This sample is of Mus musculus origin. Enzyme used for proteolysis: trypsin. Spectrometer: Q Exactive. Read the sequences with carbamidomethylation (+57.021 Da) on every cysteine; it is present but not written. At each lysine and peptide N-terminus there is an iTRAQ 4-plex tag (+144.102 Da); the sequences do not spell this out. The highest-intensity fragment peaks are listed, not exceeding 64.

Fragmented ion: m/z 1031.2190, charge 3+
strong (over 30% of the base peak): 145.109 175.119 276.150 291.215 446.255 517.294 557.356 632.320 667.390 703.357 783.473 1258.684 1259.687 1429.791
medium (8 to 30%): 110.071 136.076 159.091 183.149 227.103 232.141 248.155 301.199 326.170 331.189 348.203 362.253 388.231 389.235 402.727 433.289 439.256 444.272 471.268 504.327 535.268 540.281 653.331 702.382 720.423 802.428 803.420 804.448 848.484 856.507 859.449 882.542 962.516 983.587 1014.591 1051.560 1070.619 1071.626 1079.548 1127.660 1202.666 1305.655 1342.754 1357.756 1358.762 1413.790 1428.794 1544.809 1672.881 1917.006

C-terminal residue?
Lysine, symbol K.

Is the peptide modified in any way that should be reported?
No, none to report.

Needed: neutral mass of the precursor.
Mass (neutral) 3090.635 Da, computed as (m/z − 1.00728) × 3.

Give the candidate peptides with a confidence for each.
WLLYQGGANSAITTDTGALPIHYAAAK
Reliability: 99%

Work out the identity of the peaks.
291.215 y1 +K, 362.253 y2 +A, 433.289 y3 +A, 504.327 y4 +A, 667.390 y5 +Y, 804.448 y6 +H, 402.727 y6^2+, 1014.591 y8 +PI, 1127.660 y9 +L, 331.189 b1 +W, 444.272 b2 +L, 557.356 b3 +L, 720.423 b4 +Y, 848.484 b5 +Q, 962.516 b7 +GG, 1305.655 b11, 348.203 int. PIH, 110.071 immonium H, 136.076 immonium Y, 159.091 immonium W, 145.109 tag ion

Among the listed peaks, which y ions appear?
y1, y2, y3, y4, y5, y6, y8 and y9.

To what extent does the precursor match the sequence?
The m/z should be 1031.2200 in theory, so the error is -1.0 ppm.

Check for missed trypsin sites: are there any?
None.